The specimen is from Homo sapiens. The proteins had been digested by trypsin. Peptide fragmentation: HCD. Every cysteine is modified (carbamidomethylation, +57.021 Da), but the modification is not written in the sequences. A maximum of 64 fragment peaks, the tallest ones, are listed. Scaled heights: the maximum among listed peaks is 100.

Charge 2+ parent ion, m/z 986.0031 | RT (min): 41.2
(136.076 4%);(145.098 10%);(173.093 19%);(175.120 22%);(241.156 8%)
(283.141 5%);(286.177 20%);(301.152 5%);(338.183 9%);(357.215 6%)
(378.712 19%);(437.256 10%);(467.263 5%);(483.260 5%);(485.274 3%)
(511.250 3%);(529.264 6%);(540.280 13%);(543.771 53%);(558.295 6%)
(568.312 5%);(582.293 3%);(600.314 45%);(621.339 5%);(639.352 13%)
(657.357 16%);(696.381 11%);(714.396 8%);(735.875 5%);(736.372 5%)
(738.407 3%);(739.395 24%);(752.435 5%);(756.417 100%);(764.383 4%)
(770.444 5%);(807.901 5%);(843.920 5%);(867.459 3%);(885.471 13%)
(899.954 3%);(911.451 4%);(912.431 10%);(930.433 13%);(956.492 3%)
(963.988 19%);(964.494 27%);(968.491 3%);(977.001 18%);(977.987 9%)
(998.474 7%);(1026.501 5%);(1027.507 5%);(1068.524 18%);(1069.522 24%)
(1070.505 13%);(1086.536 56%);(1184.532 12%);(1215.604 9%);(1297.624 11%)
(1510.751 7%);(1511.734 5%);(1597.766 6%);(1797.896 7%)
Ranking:
* TALASGGVLDASGDYRVYR	0.99
Modifications: none | Monoisotopic mass: 1969.9858 Da | Share of listed intensity explained: 63% | Species: Homo sapiens | Residues the ladder does not order: T1-A2, A11-D14, Y15-R16
Assignments: 175.12: y_1 +R; 338.18: y_2 +Y; 437.26: y_3 +V; 756.42: y_5 +YR; 1086.54: y_9; 543.77: y_9(2+); 735.88: y_13(2+); 764.38: y_14(2+) +G; 807.90: y_15(2+) +S; 899.95: y_17(2+) +LA; 173.09: b_2 +TA; 286.18: b_3 +L; 357.22: b_4 +A; 558.30: b_7 +SGG; 657.36: b_8 +V; 770.44: b_9 +L; 885.47: b_10 +D; 739.40: y_5-NH3; 998.47: y_8-NH3; 1068.52: y_9-H2O; 1184.53: y_10-NH3; 1297.62: y_11-NH3; 1597.77: y_15-NH3; 483.26: b_6-H2O; 540.28: b_7-H2O; 639.35: b_8-H2O; 752.44: b_9-H2O; 867.46: b_10-H2O; 145.10: a_2; 977.00: precursor-H2O(2+); 301.15: int(SGGV); 136.08: imm. Y; 736.37: y_13(2+) 13C